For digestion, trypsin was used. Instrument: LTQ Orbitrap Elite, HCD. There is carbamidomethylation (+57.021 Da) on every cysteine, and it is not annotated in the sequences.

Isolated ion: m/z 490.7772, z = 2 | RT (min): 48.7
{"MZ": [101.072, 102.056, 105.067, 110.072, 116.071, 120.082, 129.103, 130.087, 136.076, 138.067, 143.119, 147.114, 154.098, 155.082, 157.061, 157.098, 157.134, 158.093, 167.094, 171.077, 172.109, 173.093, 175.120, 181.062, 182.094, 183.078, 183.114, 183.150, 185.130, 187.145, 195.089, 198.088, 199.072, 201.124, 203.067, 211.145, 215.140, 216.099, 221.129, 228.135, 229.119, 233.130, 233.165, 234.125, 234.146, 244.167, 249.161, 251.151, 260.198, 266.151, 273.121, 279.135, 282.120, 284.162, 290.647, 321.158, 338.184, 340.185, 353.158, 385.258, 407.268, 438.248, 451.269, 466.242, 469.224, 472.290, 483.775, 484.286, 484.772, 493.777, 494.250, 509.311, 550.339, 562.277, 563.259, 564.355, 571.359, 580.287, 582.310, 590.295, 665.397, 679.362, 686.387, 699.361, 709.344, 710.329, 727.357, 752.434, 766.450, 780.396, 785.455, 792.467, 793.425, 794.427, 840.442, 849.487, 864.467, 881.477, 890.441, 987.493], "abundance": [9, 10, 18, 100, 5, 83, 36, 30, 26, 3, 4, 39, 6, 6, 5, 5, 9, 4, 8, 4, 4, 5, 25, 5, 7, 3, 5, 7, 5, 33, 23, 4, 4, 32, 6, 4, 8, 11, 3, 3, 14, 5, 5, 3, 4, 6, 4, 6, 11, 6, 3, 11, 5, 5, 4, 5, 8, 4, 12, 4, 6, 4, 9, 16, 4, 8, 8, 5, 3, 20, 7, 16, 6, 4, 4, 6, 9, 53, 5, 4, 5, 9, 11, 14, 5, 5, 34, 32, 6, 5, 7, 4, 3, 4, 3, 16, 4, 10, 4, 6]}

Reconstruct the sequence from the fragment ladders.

The uncharged mass of the precursor at m/z 490.7772 (2+) is 979.540 Da.

The y series is read from the C-terminus and starts from water plus a proton (19.018):
y1 175.120: +156.102 = R
y2 338.184: +163.064 = Y
y3 451.269: +113.085 = L/I
y4 564.355: +113.086 = L/I
y5 665.397: +101.042 = T
y6 752.434: +87.037 = S
y7 881.477: +129.043 = E
MH+ exceeds the last y ion by 99.07, corresponding to V

Peptide matched to the spectrum: VESTLIYR, computed mass 979.534 Da. Note that the steps do not separate L from I.

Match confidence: firm, 99%
Explained peaks: {"imm E": 102.056, "imm Y": 136.076, "y1-NH3": 158.093, "y1": 175.120, "a2": 201.124, "b2": 229.119, "y2-NH3": 321.158, "y2": 338.184, "y3": 451.269, "y4": 564.355, "y5": 665.397, "y6": 752.434, "y7": 881.477}